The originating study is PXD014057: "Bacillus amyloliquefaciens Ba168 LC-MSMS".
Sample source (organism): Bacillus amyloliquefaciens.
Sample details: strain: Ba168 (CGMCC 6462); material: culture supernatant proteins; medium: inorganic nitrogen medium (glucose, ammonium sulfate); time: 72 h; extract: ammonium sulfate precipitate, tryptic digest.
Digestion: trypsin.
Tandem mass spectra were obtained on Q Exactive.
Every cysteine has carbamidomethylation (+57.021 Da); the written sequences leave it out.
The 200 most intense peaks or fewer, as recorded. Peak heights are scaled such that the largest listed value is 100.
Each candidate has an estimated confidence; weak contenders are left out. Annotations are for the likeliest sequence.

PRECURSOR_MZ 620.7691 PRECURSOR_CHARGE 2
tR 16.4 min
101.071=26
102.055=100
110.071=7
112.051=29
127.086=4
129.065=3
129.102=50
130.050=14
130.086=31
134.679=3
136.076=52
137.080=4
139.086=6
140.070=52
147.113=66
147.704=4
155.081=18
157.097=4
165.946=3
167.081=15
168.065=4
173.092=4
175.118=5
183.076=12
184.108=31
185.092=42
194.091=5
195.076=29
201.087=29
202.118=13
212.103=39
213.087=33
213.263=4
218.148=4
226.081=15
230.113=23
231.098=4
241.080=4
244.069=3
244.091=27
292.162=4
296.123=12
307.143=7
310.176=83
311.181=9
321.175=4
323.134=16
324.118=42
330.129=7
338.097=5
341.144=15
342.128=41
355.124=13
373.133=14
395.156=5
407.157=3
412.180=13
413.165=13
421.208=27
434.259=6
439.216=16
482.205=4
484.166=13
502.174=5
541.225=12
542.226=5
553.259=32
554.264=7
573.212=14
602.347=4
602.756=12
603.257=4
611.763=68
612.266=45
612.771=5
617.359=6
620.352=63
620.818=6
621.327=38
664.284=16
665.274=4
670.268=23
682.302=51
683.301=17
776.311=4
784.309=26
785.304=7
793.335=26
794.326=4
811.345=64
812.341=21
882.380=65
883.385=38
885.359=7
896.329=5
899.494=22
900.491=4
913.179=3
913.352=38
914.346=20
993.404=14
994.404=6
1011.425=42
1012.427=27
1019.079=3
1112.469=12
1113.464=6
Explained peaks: imm. E 102.06 | y2 310.18 | prec-H2O 2+ 611.76 | y1 147.11 | y7 882.38 | y6 811.35 | imm. Y 136.08 | y5 682.30 | y1-H2O 129.10 | prec-H2O 2+ iso1 612.27 | y8 1011.43 | b3-NH3 342.13 | b2-H2O 212.10 | y7 iso1 883.39 | b8-H2O 913.35 | b2-NH3 213.09 | y4 553.26 | y1-NH3 130.09 | int(EA) 201.09 | y3-H2O 421.21 | y8 iso1 1012.43 | int(EN) 244.09 | a1 101.07 | b7-H2O 784.31 | y6-H2O 793.34 | b6-H2O 670.27 | b2 230.11 | y6 iso1 812.34 | y5 iso1 683.30 | y5-H2O 664.28 | y3 439.22 | b3-H2O 341.14 | int(EN-H2O) 226.08 | y8-H2O 993.40 | int(EEN) 373.13 | b4-H2O 412.18 | b4-NH3 413.17 | a2 202.12 | int(EEN-H2O) 355.12 | b5-H2O 541.23 | y9 1112.47 | int(EA-H2O) 183.08 | y2 iso1 311.18 | y4 iso1 554.26 | int(EAE) 330.13 | y8-H2O iso1 994.40 | y9 iso1 1113.46 | int(EENE) 502.17 | b5-H2O iso1 542.23 | prec-H2O 2+ iso2 612.77 | y6-NH3 794.33 | int(EA-CO) 173.09 | y5-NH3 665.27 | y2-H2O 292.16 | int(TE) 231.10 | imm. Y iso1 137.08 | int(NEY) 407.16
Sequence: QTEAEENEYK
Conf.: 99%
Mods: none; Chemical formula: C51H77N13O23; Mass error: -1.5 ppm; Share of listed intensity explained: 70%; Backbone bonds with an ion: 9 of 9; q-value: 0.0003; From protein: Chaperone protein HtpG (htpG, A0AAP7N8I5); Position in protein: 501-510; Taxon: Bacillus amyloliquefaciens